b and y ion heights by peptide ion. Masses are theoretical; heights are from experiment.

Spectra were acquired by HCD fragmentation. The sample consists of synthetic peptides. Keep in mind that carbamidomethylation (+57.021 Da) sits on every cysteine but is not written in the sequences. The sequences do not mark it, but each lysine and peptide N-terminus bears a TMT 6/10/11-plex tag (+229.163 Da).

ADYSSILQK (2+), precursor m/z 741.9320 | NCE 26
301.207	26	b1
376.276	45	y1
416.234	100	b2
504.334	38	y2
579.298	21	b3
617.418	39	y3
666.330	19	b4
730.502	12	y4
753.362	23	b5
817.534	18	y5
866.446	33	b6
904.567	25	y6
979.530	29	b7
1067.630	57	y7
1107.588	20	b8
1182.657	20	y8

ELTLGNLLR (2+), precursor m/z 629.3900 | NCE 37
175.119	98	y1
288.203	9	y2
359.213	54	b1
401.287	5	y3
472.297	27	b2
515.330	3	y4
572.352	16	y5
573.345	45	b3
685.436	15	y6
686.429	32	b4
743.450	34	b5
786.483	31	y7
857.493	100	b6
899.567	50	y8
970.577	48	b7
1083.661	24	b8

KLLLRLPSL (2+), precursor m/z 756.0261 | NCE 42
132.102	4	y1
219.134	18	y2
316.187	58	y3
429.271	6	y4
463.844	38	b4 2+
541.894	100	b5 2+
585.372	22	y5
587.428	46	b1
598.436	12	b6 2+
646.963	6	b7 2+
690.479	18	b8 2+
698.456	16	y6
700.512	28	b2
811.540	20	y7
813.596	30	b3
924.624	28	y8
926.680	28	b4

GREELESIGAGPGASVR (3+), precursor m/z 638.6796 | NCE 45
175.119	78	y1
222.150	16	b2 2+
274.187	9	y2
286.671	11	b3 2+
287.192	4	b1
293.669	19	y6 2+
322.180	2	y7 2+
351.193	62	b4 2+
361.219	12	y3
386.209	1	y9 2+
407.735	14	b5 2+
432.257	13	y4
443.293	6	b2
472.256	63	b6 2+
489.278	51	y5
515.772	46	b7 2+
572.314	14	b8 2+
586.331	36	y6
600.825	54	b9 2+
636.343	21	b10 2+
643.352	48	y7
664.854	41	b11 2+
701.378	15	b4
713.380	5	b12 2+
714.389	23	y8
736.373	6	y15 2+
741.891	10	b13 2+
771.411	100	y9
777.410	2	b14 2+
814.462	8	b5
870.460	3	b16 2+
884.495	18	y10
943.505	23	b6
971.527	26	y11
1030.537	17	b7
1100.569	11	y12
1143.621	5	b8
1200.642	8	b9
1213.654	8	y13
1271.679	4	b10
1328.701	9	b11
1342.696	2	y14
1471.739	2	y15

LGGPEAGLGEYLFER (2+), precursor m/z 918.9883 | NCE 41
175.119	100	y1
304.162	12	y2
343.254	67	b1
400.276	51	b2
451.230	14	y3
457.297	44	b3
554.350	5	b4
564.314	15	y4
683.393	55	b5
727.377	49	y5
754.430	30	b6
811.451	71	b7
856.420	5	y6
913.441	16	y7
924.535	20	b8
981.557	20	b9
1026.526	8	y8
1083.547	24	y9
1110.599	50	b10
1154.584	39	y10
1273.663	16	b11
1283.627	5	y11
1380.679	17	y12
1386.747	5	b12
1437.701	15	y13
1494.722	46	y14
1662.858	10	b14